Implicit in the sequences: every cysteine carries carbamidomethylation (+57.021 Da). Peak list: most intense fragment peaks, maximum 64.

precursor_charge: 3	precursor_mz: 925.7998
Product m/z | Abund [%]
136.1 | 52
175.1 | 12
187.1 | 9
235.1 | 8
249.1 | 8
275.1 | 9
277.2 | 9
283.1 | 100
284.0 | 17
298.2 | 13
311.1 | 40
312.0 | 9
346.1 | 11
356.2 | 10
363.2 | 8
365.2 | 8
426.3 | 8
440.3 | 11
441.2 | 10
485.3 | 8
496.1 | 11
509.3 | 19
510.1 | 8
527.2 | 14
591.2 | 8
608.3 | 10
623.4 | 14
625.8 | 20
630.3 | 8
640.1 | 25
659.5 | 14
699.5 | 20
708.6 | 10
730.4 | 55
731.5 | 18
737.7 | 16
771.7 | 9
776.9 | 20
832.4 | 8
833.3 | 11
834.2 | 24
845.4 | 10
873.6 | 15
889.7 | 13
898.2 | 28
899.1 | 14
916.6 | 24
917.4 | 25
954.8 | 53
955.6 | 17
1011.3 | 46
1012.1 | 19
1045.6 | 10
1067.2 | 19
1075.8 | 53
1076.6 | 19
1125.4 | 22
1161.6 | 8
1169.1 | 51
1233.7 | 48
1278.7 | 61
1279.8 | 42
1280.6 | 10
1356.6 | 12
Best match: YFESVEIIELHHPHKADAPSGTAAR
Confidence in the match: 99%
Modified residues: none
Precursor error: -0.0 ppm
Matched intensity: 61%
Protein match: 4-hydroxy-tetrahydrodipicolinate reductase (dapB, A0QVR3)
Position in protein: 122-146
Organism: Mycolicibacterium smegmatis
Assignments:
ion	m/z
Imm-Y	136.1
y1	175.1
a2	283.1
b2	311.1
b3	440.3
b4-H2O	509.3
b4-H2O+i	510.1
b4	527.2
y12^2	591.2
b5-H2O	608.3
y13^2	640.1
y7	659.5
y14^2	708.6
y8	730.4
y8+i	731.5
y15^2	776.9
y9	845.4
y17^2	898.2
y10	916.6
y18^2	954.8
y19^2	1011.3
y20^2	1075.8
y21^2	1125.4
y22^2	1169.1
y13	1278.7
y13+i	1279.8

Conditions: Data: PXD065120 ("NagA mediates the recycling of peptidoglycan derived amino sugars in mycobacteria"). The biological source of the sample is Mycolicibacterium smegmatis. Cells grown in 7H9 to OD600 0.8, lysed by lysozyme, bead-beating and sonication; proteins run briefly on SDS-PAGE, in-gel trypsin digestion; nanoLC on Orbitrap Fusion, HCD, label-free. The sample: material: whole cells; medium: Middlebrook 7H9; time: mid-exponential phase (OD600 0.8); genotype: wild type. Protease for the digest: trypsin. Source instrument: Orbitrap Fusion. The fragment scans are low resolution (about ±0.5 m/z).